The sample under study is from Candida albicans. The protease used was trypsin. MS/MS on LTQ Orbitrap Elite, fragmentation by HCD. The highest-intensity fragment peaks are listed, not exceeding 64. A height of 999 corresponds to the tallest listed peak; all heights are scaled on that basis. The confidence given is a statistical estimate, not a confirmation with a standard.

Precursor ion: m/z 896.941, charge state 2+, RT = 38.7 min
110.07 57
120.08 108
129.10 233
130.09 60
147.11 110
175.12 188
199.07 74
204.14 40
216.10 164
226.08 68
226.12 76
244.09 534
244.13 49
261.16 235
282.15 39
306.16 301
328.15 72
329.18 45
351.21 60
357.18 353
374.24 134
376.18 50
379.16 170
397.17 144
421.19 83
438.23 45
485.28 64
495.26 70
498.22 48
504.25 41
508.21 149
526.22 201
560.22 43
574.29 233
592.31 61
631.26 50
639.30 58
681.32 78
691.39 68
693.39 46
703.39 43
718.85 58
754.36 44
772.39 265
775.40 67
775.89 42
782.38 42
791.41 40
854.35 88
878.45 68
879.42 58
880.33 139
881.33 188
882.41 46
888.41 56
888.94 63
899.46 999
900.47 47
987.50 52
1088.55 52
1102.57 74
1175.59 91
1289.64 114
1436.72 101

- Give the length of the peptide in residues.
  Number of residues: 16.

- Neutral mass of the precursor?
  1791.867 Da, obtained as 2 × (m/z − 1.00728).

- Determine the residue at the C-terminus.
  K (lysine).

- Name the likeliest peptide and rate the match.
  NELFNSTSKPTPTNDK
Reliability: near certain
Runners-up: none close

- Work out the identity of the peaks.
  immonium F 120.08
y1-H2O 129.10
y1-NH3 130.09
y1 147.11
a2 216.10
b2-H2O 226.08
b2 244.09
y2-H2O 244.13
a3 329.18
b3 357.18
y3 376.18
b4 504.25
y5 574.29
y13++ 718.85
y7 772.39
y14++ 775.40
precursor-NH3++ 888.41
y8 900.47
y9 987.50
y10 1088.55
y11 1175.59
y12 1289.64
y13 1436.72

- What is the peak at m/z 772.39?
  At m/z 772.39: y7, corresponding to the last 7 residues (PTPTNDK), charge 1+.